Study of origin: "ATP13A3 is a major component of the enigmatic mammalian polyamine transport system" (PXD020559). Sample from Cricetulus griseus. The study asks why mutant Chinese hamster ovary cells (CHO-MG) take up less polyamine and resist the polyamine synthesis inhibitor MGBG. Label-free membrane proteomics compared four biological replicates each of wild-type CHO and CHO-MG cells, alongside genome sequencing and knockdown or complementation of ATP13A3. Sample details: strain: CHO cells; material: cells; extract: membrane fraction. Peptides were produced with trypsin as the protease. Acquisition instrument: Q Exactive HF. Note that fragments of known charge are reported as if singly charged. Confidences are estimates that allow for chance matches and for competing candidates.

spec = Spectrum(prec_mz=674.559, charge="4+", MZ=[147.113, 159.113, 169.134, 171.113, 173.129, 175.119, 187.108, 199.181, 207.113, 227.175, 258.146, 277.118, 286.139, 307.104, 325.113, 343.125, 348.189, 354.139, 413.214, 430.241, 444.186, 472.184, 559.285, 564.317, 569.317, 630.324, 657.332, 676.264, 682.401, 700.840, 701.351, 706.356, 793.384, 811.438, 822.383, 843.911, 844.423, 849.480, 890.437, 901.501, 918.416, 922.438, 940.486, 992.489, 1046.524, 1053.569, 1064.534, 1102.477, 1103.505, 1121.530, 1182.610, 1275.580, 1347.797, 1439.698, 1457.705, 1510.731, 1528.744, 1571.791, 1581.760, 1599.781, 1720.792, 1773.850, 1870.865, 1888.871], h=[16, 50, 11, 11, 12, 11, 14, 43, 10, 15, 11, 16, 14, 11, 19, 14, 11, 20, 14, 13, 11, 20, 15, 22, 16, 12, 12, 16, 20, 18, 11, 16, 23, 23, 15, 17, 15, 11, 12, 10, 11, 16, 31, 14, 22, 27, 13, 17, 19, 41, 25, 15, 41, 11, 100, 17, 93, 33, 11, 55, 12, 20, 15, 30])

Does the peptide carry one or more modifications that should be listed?
None to report.

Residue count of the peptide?
The peptide has 25 residues.

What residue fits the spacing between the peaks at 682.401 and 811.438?
The difference is 129.037, which corresponds to glutamate (E), residue mass 129.043.

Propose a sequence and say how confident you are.
EGSSFEGLDSSAAGSMELEELRHEK, probability 0.99

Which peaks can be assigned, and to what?
147.113,y1
171.113,internal-GL
207.113,y3++
258.146,y2-H2O
277.118,internal-FE
286.139,internal-GLD
343.125,b4-H2O
413.214,y3
569.317,y4
657.332,y10++
676.264,b7-H2O
682.401,y5
700.840,y11++
811.438,y6
843.911,y15++
940.486,y7
1053.569,y8
1182.610,y9
1439.698,y12-H2O
1457.705,y12
1510.731,y13-H2O
1528.744,y13
1581.760,y14-H2O
1599.781,y14
1773.850,y16
1870.865,y17-H2O
1888.871,y17

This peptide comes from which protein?
Golgin subfamily A member 5 (Golga5, G3I1H4), residues 453 to 477.

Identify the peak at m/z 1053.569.
The identity of the m/z 1053.569 peak is y8: the last 8 residues (LEELRHEK), charge 1+.

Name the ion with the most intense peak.
The ion observed at m/z 1457.705 is y12. It represents the last 12 residues (GSMELEELRHEK), charge 1+.